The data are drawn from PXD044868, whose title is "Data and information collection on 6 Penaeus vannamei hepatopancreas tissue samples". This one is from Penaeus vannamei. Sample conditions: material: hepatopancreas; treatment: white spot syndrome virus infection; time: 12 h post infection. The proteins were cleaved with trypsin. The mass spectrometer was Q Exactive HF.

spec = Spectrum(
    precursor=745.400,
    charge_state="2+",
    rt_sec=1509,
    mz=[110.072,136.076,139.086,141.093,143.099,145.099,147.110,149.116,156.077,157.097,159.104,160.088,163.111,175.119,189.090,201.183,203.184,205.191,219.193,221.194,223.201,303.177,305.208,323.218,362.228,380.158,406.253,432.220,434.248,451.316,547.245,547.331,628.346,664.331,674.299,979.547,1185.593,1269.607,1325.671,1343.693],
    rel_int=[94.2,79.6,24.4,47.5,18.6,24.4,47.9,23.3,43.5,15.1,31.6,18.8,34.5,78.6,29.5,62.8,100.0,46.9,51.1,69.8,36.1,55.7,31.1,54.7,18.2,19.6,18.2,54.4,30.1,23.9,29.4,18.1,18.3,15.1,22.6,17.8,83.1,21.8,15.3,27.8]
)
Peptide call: FSYIK[+304.2054]DEQR (0.99)
PTMs: an iTRAQ 8-plex tag on K5
Formula: C60[13C]7H104N17[15N]O20
Share of listed intensity explained: 23%
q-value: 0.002
Protein: Putative arylsulfatase B (C7M84_019351, A0A3R7LZ14)
Organism: Penaeus vannamei
Precursor neutral mass: 1488.785 Da
Residues the ladder does not order: F1-S2, Y3-I4
Peak assignments: imm. Y (136.076), y1+ (175.119), y2+ (303.177), b3-H2O+ (380.158), y3+ (432.220), y4+ (547.245), y7++ (628.346), y5+ (979.547)